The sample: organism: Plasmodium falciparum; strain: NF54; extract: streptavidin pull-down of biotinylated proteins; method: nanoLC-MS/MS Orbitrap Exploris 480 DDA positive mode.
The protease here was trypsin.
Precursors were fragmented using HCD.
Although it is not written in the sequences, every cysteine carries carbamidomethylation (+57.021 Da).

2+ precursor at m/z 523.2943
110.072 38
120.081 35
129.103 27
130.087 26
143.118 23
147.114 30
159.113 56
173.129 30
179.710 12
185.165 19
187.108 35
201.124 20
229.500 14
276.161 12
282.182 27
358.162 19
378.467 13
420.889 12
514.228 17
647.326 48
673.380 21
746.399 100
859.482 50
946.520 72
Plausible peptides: {"VSIVEEIEK": 0.99}
Mods: none; Calculated mass: 1044.5703 Da; Explained intensity: 73%; Bond coverage: 6 of 8
Interpreted peaks:
129.103  y1-H2O
130.087  y1-NH3
147.114  y1
159.113  a2
173.129  int(SI-CO)
187.108  b2
201.124  int(SI)
276.161  y2
282.182  b3-H2O
358.162  int(VEE)
647.326  y5
746.399  y6
859.482  y7
946.520  y8